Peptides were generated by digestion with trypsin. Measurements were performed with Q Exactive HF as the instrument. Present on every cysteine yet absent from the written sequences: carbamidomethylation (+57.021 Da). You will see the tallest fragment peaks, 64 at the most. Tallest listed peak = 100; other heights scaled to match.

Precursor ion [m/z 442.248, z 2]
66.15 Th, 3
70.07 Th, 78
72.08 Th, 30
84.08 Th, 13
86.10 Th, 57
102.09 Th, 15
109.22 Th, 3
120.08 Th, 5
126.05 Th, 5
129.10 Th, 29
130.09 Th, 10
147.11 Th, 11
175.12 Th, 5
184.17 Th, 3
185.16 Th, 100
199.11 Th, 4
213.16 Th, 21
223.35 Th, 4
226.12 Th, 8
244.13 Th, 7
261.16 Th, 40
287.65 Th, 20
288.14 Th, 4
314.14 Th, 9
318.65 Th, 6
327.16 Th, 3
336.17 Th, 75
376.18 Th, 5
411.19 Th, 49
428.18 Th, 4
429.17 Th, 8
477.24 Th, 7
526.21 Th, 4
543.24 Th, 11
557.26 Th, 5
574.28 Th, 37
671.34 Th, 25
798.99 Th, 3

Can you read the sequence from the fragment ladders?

Charge 2+ and m/z 442.248 put the neutral mass of the precursor at 882.481 Da.

Stepping through the y ions from the C-terminus, beginning from water plus a proton (19.018):
y1 147.11: +128.09 = K
y2 261.16: +114.05 = N
y3 376.18: +115.02 = D
y4 477.24: +101.06 = T
y5 574.28: +97.04 = P
y6 671.34: +97.06 = P
The gap from the last y ion to the whole peptide (MH+) is 212.15, which corresponds to possibly L/I + V

Putting the steps together: <gap 212.15>PPTDNK. This is not a full sequence.

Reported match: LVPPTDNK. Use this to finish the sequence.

LV weighs 212.152, for the gap of 212.15.
Its calculated mass is 882.481 Da, and the precursor gives 882.481.

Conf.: 99%
Peak identities: 70.07 imm(P), 72.08 imm(V), 84.08 imm(K-NH3), 86.10 imm(L/I), 129.10 y1-H2O, 147.11 y1, 185.16 a2, 199.11 PT internal, 213.16 b2, 244.13 y2-NH3, 261.16 y2, 287.65 y5^2+, 314.14 PTD internal, 327.16 y6-H2O^2+, 336.17 y6^2+, 376.18 y3, 411.19 PPTD internal, 428.18 PTDN internal, 477.24 y4, 557.26 y5-NH3, 574.28 y5, 671.34 y6